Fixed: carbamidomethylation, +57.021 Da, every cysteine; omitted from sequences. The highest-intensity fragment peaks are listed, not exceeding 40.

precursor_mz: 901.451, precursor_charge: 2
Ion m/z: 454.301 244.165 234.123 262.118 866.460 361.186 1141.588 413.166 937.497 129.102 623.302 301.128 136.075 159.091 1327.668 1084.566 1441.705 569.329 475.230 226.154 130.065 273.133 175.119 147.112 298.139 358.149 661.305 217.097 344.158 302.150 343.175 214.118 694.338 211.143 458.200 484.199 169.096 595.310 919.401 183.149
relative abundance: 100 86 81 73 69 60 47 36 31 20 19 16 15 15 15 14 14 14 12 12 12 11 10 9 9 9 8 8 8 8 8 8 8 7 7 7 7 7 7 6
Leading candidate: NFVNWGFAPAEDPLPK, probability 0.99
Chemical formula: C86H120N20O23 | Backbone bonds with an ion: 11 of 15 | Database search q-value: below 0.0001 | Protein: Aminotransferase (PHATRDRAFT_45701, B7FYK5) | Residues: 386-401
Explained peaks: 147.112 is y1, 244.165 is y2, 454.301 is y4, 569.329 is y5, 866.460 is y8, 937.497 is y9, 1084.566 is y10, 1141.588 is y11, 1327.668 is y12, 1441.705 is y13, 262.118 is b2, 361.186 is b3, 475.230 is b4, 661.305 is b5, 129.102 is y1-H2O, 226.154 is y2-H2O, 343.175 is b3-H2O, 344.158 is b3-NH3, 458.200 is b4-NH3, 919.401 is b8-NH3, 234.123 is a2, 169.096 is AP internal, 183.149 is PL-CO internal, 211.143 is PL internal, 214.118 is VN internal, 273.133 is NW-CO internal, 298.139 is PAE internal, 301.128 is NW internal, 358.149 is NWG internal, 413.166 is PAED internal, 623.302 is PAEDPL internal, 159.091 is imm(W)

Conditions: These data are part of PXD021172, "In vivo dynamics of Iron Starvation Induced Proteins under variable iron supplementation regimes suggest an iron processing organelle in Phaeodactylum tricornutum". The sample was taken from Phaeodactylum tricornutum. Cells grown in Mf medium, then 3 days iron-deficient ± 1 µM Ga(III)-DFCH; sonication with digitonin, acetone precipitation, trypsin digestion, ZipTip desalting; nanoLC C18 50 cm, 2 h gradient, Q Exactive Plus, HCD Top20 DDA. Sample conditions: material: cells. Digestion protease: trypsin. Measured on Q Exactive Plus.